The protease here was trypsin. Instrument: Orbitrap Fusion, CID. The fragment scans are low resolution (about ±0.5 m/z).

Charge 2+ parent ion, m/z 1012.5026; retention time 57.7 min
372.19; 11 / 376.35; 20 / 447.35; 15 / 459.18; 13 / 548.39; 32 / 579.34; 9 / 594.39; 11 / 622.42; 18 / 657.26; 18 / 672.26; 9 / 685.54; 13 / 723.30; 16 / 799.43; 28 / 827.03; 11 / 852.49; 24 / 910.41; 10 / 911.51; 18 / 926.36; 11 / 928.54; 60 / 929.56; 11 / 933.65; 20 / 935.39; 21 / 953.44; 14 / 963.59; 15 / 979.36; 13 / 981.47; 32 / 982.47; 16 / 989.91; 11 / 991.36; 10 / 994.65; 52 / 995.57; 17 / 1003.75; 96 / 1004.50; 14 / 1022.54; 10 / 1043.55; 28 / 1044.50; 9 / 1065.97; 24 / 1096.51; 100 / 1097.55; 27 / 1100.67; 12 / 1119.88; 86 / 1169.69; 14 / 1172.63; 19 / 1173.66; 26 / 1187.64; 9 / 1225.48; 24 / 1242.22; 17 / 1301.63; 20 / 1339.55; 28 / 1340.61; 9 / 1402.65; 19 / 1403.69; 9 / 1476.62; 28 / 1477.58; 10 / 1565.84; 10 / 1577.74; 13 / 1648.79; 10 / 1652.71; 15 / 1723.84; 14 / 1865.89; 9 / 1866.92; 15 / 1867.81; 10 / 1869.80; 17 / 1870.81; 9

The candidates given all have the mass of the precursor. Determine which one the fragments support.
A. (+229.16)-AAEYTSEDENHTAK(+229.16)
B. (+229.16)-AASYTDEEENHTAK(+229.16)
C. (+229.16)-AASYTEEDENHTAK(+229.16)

Choice C ((+229.16)-AASYTEEDENHTAK(+229.16)). Counting the matched b and y ions gives 20 for A, 22 for B and 26 for C.

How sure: 99%
Fragment assignments:
372.19	b2
376.35	y1
447.35	y2
459.18	b3
548.39	y3
594.39	a4
622.42	b4
685.54	y4
723.30	b5
799.43	y5
827.03	y12^2+
852.49	b6
910.41	y6-H2O
911.51	y6-NH3
928.54	y6
929.56	y6 isotope
981.47	b7
982.47	b7 isotope
1003.75	prec-H2O^2+
1043.55	y7
1044.50	y7 isotope
1096.51	b8
1097.55	b8 isotope
1172.63	y8
1225.48	b9
1301.63	y9
1339.55	b10
1340.61	b10 isotope
1402.65	y10
1403.69	y10 isotope
1476.62	b11
1477.58	b11 isotope
1565.84	y11
1577.74	b12
1648.79	b13
1652.71	y12
1723.84	y13